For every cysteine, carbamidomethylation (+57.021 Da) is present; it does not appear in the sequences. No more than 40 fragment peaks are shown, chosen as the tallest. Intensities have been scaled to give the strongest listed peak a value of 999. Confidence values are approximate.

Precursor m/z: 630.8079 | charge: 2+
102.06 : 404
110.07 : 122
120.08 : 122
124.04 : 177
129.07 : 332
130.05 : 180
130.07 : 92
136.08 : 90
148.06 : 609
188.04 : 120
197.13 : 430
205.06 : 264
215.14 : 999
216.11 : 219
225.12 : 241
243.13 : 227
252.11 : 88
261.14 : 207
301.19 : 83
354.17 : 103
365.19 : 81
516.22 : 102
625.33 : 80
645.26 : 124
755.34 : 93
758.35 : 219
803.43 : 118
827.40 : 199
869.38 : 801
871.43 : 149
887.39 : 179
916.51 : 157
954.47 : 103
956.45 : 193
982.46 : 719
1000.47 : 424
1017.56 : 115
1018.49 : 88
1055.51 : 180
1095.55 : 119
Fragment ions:
* 215.14 = a2
* 869.38 = b7-H2O
* 982.46 = b8-H2O
* 148.06 = y1
* 1000.47 = b8
* 102.06 = a1
* 225.12 = b2-H2O
* 243.13 = b2
* 261.14 = y2
* 130.05 = y1-H2O
* 887.39 = b7
* 871.43 = y7-H2O
* 110.07 = imm(H)
* 1095.55 = b9-H2O
* 354.17 = b3-H2O
* 516.22 = int. TYHN
* 755.34 = b6-H2O
* 136.08 = imm(Y)
* 1018.49 = y8
* 252.11 = int. HN
* 365.19 = int. HNL
* 625.33 = y5
Potential peptides: {"EIETYHNLLE": "99%"}
Mods: none
Molecular formula: C56H85N13O20
Calculated mass: 1259.6034 Da
Precursor error: -1.7 ppm
Bonds covered: 5 of 9
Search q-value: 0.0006
From protein: Keratin, type I cytoskeletal 9 (KRT9, P35527)
Residues: 450-459
Neutral mass: 1259.601 Da
Order not shown by the fragments: E1-I2, E3-Y5, H6-N7

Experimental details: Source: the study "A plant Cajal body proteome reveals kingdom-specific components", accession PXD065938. The sample was taken from Nicotiana benthamiana. Recorded for this sample: material: leaf; extract: streptavidin-enriched biotinylated proteins; treatment: biotin labelling; method: Q Exactive HF, top7; pooled peak list. Protease for the digest: trypsin. Processing: isotope clusters collapsed and converted to charge 1; other peaks left as measured.